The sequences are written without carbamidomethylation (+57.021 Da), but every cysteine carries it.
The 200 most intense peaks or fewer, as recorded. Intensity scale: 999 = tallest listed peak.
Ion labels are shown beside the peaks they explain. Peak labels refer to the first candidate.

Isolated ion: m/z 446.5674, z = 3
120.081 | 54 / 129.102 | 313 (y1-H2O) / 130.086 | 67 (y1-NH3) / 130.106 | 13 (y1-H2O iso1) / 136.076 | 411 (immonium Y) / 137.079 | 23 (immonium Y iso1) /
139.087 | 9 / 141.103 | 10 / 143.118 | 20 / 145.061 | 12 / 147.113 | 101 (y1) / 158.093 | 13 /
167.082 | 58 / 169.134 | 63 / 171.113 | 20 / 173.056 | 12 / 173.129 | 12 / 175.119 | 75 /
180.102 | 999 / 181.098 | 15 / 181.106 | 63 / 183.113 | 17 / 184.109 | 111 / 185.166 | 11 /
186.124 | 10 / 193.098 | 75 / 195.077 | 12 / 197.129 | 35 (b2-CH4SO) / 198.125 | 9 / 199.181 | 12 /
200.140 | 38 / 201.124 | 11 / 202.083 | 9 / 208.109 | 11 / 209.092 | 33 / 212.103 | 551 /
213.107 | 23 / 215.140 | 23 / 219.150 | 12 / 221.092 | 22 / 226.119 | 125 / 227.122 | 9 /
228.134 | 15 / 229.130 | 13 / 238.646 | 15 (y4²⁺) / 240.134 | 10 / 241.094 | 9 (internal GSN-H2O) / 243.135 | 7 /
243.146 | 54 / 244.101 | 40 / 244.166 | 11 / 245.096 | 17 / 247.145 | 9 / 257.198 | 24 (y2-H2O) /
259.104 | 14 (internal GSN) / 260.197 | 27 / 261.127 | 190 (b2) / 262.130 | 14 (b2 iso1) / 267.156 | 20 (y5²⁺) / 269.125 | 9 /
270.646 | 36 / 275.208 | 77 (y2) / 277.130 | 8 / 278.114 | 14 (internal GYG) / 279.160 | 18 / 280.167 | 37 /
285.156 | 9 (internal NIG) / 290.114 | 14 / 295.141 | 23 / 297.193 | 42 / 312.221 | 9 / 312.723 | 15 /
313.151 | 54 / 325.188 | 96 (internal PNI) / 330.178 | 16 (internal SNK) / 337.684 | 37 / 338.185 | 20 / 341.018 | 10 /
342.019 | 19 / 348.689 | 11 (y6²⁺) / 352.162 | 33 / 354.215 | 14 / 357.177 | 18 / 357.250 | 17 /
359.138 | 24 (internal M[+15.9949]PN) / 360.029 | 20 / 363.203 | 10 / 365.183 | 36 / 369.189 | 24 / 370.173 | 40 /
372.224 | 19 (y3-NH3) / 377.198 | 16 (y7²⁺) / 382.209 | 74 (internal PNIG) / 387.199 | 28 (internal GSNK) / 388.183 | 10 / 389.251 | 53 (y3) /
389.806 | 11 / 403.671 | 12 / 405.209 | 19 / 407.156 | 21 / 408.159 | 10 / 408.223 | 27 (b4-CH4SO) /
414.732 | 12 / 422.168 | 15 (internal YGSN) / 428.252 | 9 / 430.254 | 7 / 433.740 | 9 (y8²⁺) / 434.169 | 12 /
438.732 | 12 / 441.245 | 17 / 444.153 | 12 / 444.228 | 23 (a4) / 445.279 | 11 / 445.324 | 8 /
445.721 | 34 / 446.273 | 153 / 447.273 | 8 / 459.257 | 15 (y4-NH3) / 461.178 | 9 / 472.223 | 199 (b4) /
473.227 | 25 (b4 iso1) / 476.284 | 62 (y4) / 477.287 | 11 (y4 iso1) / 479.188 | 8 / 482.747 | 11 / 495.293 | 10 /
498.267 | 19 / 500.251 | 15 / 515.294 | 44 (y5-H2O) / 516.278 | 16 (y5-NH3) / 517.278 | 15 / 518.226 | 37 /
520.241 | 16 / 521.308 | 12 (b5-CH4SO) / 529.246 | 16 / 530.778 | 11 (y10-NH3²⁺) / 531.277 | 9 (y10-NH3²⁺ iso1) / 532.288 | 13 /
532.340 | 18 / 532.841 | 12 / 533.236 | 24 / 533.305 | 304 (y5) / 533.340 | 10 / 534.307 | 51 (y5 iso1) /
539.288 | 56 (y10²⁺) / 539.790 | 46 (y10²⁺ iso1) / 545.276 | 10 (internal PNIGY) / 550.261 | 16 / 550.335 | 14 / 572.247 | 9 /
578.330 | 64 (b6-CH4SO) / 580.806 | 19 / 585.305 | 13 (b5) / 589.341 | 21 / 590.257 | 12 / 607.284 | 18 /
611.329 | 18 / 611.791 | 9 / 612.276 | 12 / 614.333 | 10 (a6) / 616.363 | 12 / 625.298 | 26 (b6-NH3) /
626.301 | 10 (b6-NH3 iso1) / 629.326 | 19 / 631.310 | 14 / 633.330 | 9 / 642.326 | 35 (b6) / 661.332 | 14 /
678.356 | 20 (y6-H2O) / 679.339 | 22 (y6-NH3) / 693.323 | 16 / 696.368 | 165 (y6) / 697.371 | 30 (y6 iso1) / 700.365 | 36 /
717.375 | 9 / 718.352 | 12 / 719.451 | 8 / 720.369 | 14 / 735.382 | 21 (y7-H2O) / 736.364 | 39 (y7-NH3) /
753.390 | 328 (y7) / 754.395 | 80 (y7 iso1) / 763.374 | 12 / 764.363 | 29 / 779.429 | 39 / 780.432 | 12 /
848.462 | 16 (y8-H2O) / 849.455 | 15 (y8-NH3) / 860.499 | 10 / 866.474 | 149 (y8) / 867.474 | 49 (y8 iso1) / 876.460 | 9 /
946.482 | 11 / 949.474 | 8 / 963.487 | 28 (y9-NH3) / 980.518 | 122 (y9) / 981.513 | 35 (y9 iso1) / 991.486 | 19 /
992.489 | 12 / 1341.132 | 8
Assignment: LM[+15.9949]PNIGYGSNKK - 99%
Modifications: oxidation on M2 | Molecular formula: C58H96N16O18S | Theoretical neutral mass: 1336.6809 Da | Mass error: -0.4 ppm | Share of listed intensity explained: 47% | Backbone bonds with an ion: 10 of 11 | Taxon: Homo sapiens

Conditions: The sample is from Homo sapiens. Experimental condition: clinical group: histologically normal; time: fetal; material: liver; extract: basic reversed-phase peptide fractionation; method: basic reversed-phase fractionation, LTQ Orbitrap Elite; fraction: 18. Ions fragmented via HCD.